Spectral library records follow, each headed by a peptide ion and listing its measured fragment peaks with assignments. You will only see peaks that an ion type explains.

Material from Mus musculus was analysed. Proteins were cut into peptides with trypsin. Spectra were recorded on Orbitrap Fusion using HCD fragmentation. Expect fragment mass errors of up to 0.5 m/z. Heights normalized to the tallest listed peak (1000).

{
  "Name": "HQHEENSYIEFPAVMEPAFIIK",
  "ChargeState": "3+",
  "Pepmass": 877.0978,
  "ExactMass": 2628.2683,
  "mz_array": [634.5,1215.7,1216.7,513.4,431.8,948.6,1267.5,688.5,1025.5,608.5,136.1,569.8,817.5,1268.5,1047.6,1118.6,949.5,1026.5,708.0,689.4,1138.5,862.3,120.2,1119.6,818.5,1048.5,248.1,1139.5,147.1,528.4,1414.7,129.1,792.1,243.2,388.2],
  "intensity_array": [1000,827,561,509,444,408,359,358,356,335,332,303,258,256,249,241,232,226,221,208,194,185,172,166,150,148,144,118,114,113,112,109,96,87,86],
  "ion": ["b10++","y11","y11 13C","b8++","b7++","y8","b10","y6","b8","y11++","imm(Y)","b9++","y7","b10 13C","y9","y10","y8 13C","b8 13C","b11++","y6 13C","b9","b7","imm(F)","y10 13C","y7 13C","y9 13C","b2-H2O","b9 13C","y1","b13+++","b11","y1-H2O","b13++","y2-NH3","b6++"]
}
Match probability: 0.99

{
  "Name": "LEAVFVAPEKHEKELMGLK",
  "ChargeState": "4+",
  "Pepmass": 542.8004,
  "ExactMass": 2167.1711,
  "mz_array": [720.1,755.6,878.7,805.2,215.1,129.2,480.5,243.2,586.0,560.3,675.7,120.2,314.2,1084.6,317.3,947.5,930.6,927.8,1212.7],
  "intensity_array": [1000,787,478,463,402,274,252,251,172,146,138,131,107,102,76,42,38,31,15],
  "ion": ["y12++","y13++","y15++","y14++","a2","y1-H2O","y12+++","b2","y15+++","b5","b12++","imm(F)","b3","b10 or y9","y3","y8","y8-NH3","y16++","y10"]
}
Match probability: 0.99